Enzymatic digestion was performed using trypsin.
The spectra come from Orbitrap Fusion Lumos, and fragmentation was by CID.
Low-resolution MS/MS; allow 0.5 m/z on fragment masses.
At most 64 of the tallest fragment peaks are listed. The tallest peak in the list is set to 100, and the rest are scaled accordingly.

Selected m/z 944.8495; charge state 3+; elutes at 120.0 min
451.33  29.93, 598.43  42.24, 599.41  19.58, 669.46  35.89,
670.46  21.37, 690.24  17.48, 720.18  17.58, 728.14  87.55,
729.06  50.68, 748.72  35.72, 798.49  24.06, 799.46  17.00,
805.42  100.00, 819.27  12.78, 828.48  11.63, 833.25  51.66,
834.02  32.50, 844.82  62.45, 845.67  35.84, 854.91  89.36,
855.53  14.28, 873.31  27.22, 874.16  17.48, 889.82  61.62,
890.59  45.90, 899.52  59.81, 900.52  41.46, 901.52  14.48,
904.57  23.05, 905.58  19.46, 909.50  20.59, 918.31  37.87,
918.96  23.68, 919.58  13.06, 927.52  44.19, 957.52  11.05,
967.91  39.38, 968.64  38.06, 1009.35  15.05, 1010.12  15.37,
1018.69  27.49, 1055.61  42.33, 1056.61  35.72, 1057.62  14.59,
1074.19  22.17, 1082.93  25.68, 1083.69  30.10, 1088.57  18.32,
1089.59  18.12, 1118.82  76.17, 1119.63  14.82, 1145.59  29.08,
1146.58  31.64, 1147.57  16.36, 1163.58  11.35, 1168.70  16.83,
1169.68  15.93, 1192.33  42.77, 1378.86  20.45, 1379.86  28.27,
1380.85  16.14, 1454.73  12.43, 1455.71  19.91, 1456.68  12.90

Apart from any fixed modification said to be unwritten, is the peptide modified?
Yes, a TMTpro tag on the N-terminus and a TMTpro tag on K20.

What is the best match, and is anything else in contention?
[TMTpro]-WTHVEMGPPDPILGVTEAFK[TMTpro]
Reliability: near certain
Alternatives: none in contention

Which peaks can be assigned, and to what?
y1 451.33; y2 598.43; y2 iso1 599.41; y3 669.46; y10++ 690.24; b10++ 728.14; y4 798.49; b4 828.48; b12++ 833.25; y13++ 844.82; y14++ 873.31; b13++ 889.82; y5 899.52; y5 iso1 900.52; b14++ 918.31; b5 957.52; b15++ 967.91; y7 1055.61; y7 iso1 1056.61; b17++ 1082.93; b6 1088.57; b7 1145.59; y8 1168.70; y10 1378.86; b10 1454.73

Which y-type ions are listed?
y1, y2, y3, y4, y5, y7, y8, y10, y13 and y14.